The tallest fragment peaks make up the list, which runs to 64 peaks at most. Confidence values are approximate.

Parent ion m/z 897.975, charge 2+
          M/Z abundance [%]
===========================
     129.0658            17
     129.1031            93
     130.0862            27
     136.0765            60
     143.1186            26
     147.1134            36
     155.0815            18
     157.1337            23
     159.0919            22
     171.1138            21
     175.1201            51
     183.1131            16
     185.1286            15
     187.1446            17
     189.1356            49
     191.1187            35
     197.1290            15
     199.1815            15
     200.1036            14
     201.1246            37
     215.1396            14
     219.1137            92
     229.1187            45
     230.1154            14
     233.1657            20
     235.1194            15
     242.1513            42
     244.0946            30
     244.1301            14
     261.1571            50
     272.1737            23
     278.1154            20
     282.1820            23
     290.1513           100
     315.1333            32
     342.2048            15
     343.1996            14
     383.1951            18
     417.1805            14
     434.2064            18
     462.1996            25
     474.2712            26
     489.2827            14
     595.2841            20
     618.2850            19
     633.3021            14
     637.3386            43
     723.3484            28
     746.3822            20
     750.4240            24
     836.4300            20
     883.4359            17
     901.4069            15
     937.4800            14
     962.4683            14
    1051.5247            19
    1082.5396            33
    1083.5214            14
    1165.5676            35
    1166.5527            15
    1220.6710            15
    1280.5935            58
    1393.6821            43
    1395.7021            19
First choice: AGADFIQTQIIYNVNK (0.99)
Mods: none; Theoretical neutral mass: 1793.9312 Da; Bond coverage: 10 of 15; Precursor neutral mass: 1793.935 Da
Ion assignments: 129.0658 [b2], 129.1031 [y1-H2O], 130.0862 [y1-NH3], 136.0765 [imm(Y)], 147.1134 [y1], 200.1036 [b3], 244.0946 [internal-GAD], 244.1301 [y2-NH3], 261.1571 [y2], 315.1333 [b4], 343.1996 [y3-NH3], 434.2064 [a5], 462.1996 [b5], 474.2712 [y4], 637.3386 [y5], 750.4240 [y6], 1220.6710 [y10]

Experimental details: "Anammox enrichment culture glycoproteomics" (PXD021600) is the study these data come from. Species in the dataset: Candidatus Kuenenia stuttgartensis and Candidatus Brocadia sapporoensis. Conditions of this sample: material: enrichment culture biomass. Digestion was done with trypsin. The instrument was Q Exactive, and the fragmentation method was HCD.